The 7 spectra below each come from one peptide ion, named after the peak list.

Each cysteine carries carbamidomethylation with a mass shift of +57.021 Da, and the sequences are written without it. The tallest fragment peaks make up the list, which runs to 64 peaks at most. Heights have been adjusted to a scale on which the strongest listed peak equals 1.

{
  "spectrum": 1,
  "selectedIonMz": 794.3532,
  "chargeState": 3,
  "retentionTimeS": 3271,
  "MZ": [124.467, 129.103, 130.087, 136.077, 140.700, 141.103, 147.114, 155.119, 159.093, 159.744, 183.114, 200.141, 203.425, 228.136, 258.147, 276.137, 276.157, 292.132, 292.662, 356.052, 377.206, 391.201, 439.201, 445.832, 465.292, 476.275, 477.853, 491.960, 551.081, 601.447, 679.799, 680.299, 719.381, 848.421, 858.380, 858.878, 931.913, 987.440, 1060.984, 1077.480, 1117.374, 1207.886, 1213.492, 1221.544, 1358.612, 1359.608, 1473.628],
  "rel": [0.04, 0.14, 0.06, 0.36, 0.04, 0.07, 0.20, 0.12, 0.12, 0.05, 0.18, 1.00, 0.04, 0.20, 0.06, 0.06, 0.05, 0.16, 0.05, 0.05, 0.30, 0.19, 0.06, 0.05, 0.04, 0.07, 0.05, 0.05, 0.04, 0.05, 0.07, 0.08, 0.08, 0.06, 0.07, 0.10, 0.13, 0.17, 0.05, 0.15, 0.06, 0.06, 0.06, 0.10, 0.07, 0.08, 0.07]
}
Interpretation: NLYQFLEDHDEEEGWVTEK, very strong, 99%
Modifications: none
Intensity explained: 79%
Peak labels:
m/z 129.103: y(1)-H2O+
m/z 130.087: y(1)-NH3+
m/z 136.077: immonium Y
m/z 147.114: y(1)+
m/z 159.093: immonium W
m/z 200.141: a(2)+
m/z 228.136: b(2)+
m/z 258.147: y(2)-H2O+
m/z 276.137: internal QF
m/z 276.157: y(2)+
m/z 292.132: internal YQ
m/z 377.206: y(3)+
m/z 391.201: b(3)+
m/z 439.201: internal YQF
m/z 476.275: y(4)+
m/z 679.799: y(11)++
m/z 680.299: y(11)++ 13C
m/z 719.381: y(6)+
m/z 848.421: y(7)+
m/z 858.380: y(14)++
m/z 858.878: y(14)++ 13C
m/z 931.913: y(15)++
m/z 987.440: y(16)-NH3++
m/z 1077.480: y(17)++
m/z 1221.544: y(10)+
m/z 1358.612: y(11)+
m/z 1359.608: y(11)+ 13C
m/z 1473.628: y(12)+

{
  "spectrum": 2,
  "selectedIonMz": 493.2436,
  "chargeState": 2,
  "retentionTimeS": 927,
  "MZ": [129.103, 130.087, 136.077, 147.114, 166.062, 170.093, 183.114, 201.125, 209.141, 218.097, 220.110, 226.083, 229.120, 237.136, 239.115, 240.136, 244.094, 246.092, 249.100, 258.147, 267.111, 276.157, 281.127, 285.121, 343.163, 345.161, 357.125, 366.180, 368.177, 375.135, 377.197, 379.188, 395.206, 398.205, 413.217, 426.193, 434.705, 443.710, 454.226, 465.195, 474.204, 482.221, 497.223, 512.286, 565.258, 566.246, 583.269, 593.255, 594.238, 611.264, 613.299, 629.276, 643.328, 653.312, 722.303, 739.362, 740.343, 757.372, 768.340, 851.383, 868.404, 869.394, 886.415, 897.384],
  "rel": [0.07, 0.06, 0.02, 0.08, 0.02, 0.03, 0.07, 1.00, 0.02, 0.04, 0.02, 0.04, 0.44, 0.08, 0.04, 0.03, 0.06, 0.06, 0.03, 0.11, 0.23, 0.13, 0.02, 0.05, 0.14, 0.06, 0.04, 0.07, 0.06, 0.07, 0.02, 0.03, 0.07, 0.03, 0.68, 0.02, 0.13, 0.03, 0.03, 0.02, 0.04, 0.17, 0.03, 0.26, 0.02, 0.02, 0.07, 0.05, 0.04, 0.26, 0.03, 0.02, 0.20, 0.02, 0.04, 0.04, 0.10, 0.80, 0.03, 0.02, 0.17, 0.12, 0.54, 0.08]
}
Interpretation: VENMVHEK, very strong, 99%
Modifications: none
Intensity explained: 85%
Peak labels:
m/z 129.103: y(1)-H2O+
m/z 130.087: y(1)-NH3+
m/z 147.114: y(1)+
m/z 201.125: a(2)+
m/z 209.141: internal VH-CO
m/z 218.097: internal NM-CO
m/z 226.083: internal EN-H2O
m/z 229.120: b(2)+
m/z 237.136: internal VH
m/z 239.115: internal HE-CO
m/z 244.094: internal EN
m/z 246.092: internal NM
m/z 249.100: internal HE-H2O
m/z 258.147: y(2)-H2O+
m/z 267.111: internal HE
m/z 276.157: y(2)+
m/z 343.163: b(3)+
m/z 345.161: internal NMV
m/z 357.125: internal ENM-H2O
m/z 366.180: internal VHE
m/z 368.177: internal MVH
m/z 375.135: internal ENM
m/z 379.188: y(6)++
m/z 395.206: y(3)-H2O+
m/z 413.217: y(3)+
m/z 434.705: y(7)-H2O++
m/z 443.710: y(7)++
m/z 474.204: b(4)+
m/z 482.221: internal NMVH
m/z 497.223: internal MVHE
m/z 512.286: y(4)+
m/z 643.328: y(5)+
m/z 739.362: y(6)-H2O+
m/z 740.343: y(6)-NH3+
m/z 757.372: y(6)+
m/z 868.404: y(7)-H2O+
m/z 869.394: y(7)-NH3+
m/z 886.415: y(7)+

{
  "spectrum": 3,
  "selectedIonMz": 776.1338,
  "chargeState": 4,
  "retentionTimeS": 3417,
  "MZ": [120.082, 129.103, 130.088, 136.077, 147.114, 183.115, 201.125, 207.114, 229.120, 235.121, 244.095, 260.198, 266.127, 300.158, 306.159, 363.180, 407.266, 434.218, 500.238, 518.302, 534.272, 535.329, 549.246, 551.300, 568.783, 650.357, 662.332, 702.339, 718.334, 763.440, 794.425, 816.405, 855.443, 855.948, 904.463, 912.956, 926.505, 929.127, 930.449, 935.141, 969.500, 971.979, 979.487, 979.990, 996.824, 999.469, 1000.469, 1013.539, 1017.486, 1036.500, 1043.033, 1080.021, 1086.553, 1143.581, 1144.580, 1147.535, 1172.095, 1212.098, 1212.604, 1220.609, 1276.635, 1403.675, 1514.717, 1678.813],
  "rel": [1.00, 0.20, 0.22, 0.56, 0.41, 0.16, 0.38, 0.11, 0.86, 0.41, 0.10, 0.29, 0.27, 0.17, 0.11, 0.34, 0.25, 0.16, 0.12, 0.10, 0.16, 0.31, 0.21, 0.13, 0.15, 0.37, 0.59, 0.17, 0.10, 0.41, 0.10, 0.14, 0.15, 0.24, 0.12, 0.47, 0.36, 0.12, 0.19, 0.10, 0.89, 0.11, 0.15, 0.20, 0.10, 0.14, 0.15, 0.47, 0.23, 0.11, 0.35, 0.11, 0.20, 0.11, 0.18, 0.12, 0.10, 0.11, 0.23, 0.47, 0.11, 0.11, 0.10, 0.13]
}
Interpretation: LDAPHQPGNSFLDRPPSQMSYLDQFLK, very strong, 99%
Modifications: none
Intensity explained: 87%
Peak labels:
m/z 120.082: immonium F
m/z 129.103: y(1)-H2O+
m/z 130.088: y(1)-NH3+
m/z 136.077: immonium Y
m/z 147.114: y(1)+
m/z 201.125: a(2)+
m/z 229.120: b(2)+
m/z 235.121: internal PH
m/z 244.095: internal DQ
m/z 260.198: y(2)+
m/z 266.127: internal HQ
m/z 300.158: b(3)+
m/z 306.159: internal APH
m/z 363.180: internal PHQ
m/z 407.266: y(3)+
m/z 434.218: internal APHQ
m/z 500.238: b(10)-H2O++
m/z 518.302: y(4)-NH3+
m/z 534.272: b(5)+
m/z 535.329: y(4)+
m/z 650.357: y(5)+
m/z 662.332: b(6)+
m/z 763.440: y(6)+
m/z 816.405: b(8)+
m/z 855.443: y(14)++
m/z 855.948: y(14)++ 13C
m/z 912.956: y(15)++
m/z 926.505: y(7)+
m/z 930.449: b(9)+
m/z 969.500: y(16)++
m/z 979.487: b(18)++
m/z 979.990: b(18)++ 13C
m/z 996.824: y(26)+++
m/z 999.469: b(10)-H2O+
m/z 1000.469: b(10)-H2O+ 13C
m/z 1013.539: y(8)+
m/z 1017.486: b(10)+
m/z 1036.500: b(19)-NH3++
m/z 1043.033: y(17)++
m/z 1080.021: b(20)-NH3++
m/z 1086.553: y(18)++
m/z 1143.581: y(19)++
m/z 1144.580: y(9)+
m/z 1147.535: b(11)-NH3+
m/z 1172.095: y(20)++
m/z 1212.098: y(21)-NH3++
m/z 1212.604: y(21)-NH3++ 13C
m/z 1220.609: y(21)++

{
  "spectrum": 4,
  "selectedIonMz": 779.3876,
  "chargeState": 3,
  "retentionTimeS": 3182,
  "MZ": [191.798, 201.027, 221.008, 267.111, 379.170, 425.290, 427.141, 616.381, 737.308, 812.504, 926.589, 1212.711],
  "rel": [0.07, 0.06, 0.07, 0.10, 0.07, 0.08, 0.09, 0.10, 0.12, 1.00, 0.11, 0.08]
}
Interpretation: EHCPAAANCLDATLPVILNTR, strong, 90%
Modifications: only the fixed ones
Intensity explained: 77%
Peak labels:
m/z 267.111: b(2)+
m/z 427.141: b(3)+
m/z 616.381: y(5)+
m/z 737.308: b(7)+
m/z 812.504: y(7)+
m/z 1212.711: y(11)+

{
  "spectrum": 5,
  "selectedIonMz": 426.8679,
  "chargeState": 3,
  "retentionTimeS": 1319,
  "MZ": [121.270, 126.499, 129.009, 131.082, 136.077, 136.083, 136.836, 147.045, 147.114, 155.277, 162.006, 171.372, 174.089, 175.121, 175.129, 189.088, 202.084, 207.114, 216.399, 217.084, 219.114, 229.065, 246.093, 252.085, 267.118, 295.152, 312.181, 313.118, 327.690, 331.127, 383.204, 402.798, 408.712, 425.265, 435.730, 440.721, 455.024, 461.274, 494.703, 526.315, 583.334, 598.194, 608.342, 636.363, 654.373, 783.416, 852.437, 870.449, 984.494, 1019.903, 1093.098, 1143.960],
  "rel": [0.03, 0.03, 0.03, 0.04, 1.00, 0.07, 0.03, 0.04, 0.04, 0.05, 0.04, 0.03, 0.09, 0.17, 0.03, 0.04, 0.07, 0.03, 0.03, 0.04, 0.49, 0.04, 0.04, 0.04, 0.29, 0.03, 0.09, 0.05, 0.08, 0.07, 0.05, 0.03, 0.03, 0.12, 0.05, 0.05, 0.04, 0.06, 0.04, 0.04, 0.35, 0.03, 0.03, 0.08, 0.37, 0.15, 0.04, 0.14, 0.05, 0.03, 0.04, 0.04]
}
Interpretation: YMNSEAGTLHR, very strong, 99%
Modifications: none
Intensity explained: 70%
Peak labels:
m/z 136.077: immonium Y
m/z 174.089: internal NS-CO
m/z 175.121: y(1)+
m/z 189.088: internal SE-CO
m/z 202.084: internal NS
m/z 217.084: internal SE
m/z 246.093: internal MN
m/z 267.118: a(2)+
m/z 295.152: y(2)-NH3+
m/z 312.181: y(2)+
m/z 313.118: internal NSE-H2O
m/z 327.690: y(6)++
m/z 331.127: internal NSE
m/z 383.204: y(7)-H2O++
m/z 425.265: y(3)+
m/z 435.730: y(8)++
m/z 526.315: y(4)+
m/z 583.334: y(5)+
m/z 636.363: y(6)-H2O+
m/z 654.373: y(6)+
m/z 783.416: y(7)+
m/z 852.437: y(8)-H2O+
m/z 870.449: y(8)+
m/z 984.494: y(9)+

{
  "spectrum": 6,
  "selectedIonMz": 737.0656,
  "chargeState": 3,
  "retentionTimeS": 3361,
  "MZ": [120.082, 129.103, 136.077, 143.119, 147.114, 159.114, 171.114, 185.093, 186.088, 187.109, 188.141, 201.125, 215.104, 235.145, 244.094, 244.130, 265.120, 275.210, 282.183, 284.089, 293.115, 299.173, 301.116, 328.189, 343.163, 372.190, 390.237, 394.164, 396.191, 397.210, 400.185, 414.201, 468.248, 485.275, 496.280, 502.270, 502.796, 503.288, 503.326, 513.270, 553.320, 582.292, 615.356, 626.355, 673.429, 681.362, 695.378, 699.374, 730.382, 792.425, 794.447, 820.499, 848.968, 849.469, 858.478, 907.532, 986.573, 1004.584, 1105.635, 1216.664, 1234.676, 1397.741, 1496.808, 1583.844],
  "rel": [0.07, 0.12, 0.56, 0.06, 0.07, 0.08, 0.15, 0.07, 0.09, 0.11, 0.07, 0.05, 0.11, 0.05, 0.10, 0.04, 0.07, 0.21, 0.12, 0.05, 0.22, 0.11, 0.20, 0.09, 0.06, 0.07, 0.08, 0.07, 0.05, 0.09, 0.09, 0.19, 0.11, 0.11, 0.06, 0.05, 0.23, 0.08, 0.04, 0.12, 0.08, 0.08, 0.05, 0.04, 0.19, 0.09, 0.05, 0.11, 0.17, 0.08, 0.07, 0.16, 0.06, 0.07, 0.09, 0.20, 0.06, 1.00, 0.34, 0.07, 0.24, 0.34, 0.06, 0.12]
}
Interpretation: LGQDVLSVYETPSFGLLDKK, very strong, 99%
Modifications: none
Intensity explained: 85%
Peak labels:
m/z 120.082: immonium F
m/z 129.103: y(1)-H2O+
m/z 136.077: immonium Y
m/z 143.119: a(2)+
m/z 147.114: y(1)+
m/z 171.114: b(2)+
m/z 185.093: internal PS
m/z 186.088: internal GQ
m/z 187.109: y(3)-NH3++
m/z 201.125: internal LS
m/z 215.104: internal DV
m/z 244.094: internal QD
m/z 244.130: internal DK
m/z 265.120: internal YE-CO
m/z 275.210: y(2)+
m/z 293.115: internal YE
m/z 299.173: b(3)+
m/z 301.116: internal GQD
m/z 328.189: internal DVL
m/z 343.163: internal QDV
m/z 390.237: y(3)+
m/z 394.164: internal YET
m/z 396.191: b(4)-H2O+
m/z 400.185: internal GQDV
m/z 414.201: b(4)+
m/z 485.275: a(5)+
m/z 502.270: internal PSFGL
m/z 502.796: y(9)++
m/z 503.326: y(4)+
m/z 513.270: b(5)+
m/z 553.320: y(10)++
m/z 615.356: internal PSFGLL
m/z 626.355: b(6)+
m/z 673.429: y(6)+
m/z 695.378: b(7)-H2O+
m/z 699.374: y(12)++
m/z 792.425: y(14)++
m/z 794.447: b(8)-H2O+
m/z 820.499: y(7)+
m/z 848.968: y(15)++
m/z 849.469: y(15)++ 13C
m/z 907.532: y(8)+
m/z 986.573: y(9)-H2O+
m/z 1004.584: y(9)+
m/z 1105.635: y(10)+
m/z 1216.664: y(11)-H2O+
m/z 1234.676: y(11)+
m/z 1397.741: y(12)+
m/z 1496.808: y(13)+
m/z 1583.844: y(14)+

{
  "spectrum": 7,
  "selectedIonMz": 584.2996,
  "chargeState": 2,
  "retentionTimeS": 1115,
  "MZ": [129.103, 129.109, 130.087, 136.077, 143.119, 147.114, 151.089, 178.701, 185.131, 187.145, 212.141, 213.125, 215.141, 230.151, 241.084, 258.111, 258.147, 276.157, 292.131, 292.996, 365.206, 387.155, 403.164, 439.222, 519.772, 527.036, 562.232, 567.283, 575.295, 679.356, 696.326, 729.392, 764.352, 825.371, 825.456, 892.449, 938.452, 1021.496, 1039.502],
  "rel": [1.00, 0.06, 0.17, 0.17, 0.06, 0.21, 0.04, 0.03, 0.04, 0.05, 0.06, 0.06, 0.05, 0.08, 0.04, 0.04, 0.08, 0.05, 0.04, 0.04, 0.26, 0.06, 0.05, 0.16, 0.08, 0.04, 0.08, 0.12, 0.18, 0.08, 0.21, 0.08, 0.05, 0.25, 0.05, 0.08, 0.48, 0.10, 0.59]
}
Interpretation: KTIEEQYEK, very strong, 99%
Modifications: none
Intensity explained: 81%
Peak labels:
m/z 129.103: y(1)-H2O+
m/z 130.087: y(1)-NH3+
m/z 136.077: immonium Y
m/z 147.114: y(1)+
m/z 187.145: internal TI-CO
m/z 212.141: b(2)-H2O+
m/z 213.125: b(2)-NH3+
m/z 215.141: internal TI
m/z 230.151: b(2)+
m/z 258.111: internal EQ
m/z 258.147: y(2)-H2O+
m/z 276.157: y(2)+
m/z 292.131: internal QY
m/z 387.155: internal EEQ
m/z 439.222: y(3)+
m/z 567.283: y(4)+
m/z 575.295: prec-H2O++
m/z 696.326: y(5)+
m/z 729.392: b(6)+
m/z 825.371: y(6)+
m/z 892.449: b(7)+
m/z 938.452: y(7)+
m/z 1021.496: b(8)+
m/z 1039.502: y(8)+

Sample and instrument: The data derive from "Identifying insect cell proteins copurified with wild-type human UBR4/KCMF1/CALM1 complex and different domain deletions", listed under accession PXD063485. Material from Trichoplusia ni was analysed. The sample: strain: High Five cells; material: purified recombinant human UBR4/KCMF1/CALM1 complex with copurified insect proteins; extract: HisTrap affinity and size-exclusion purification. The sample was digested using trypsin. These are HCD spectra acquired on Orbitrap Exploris 480.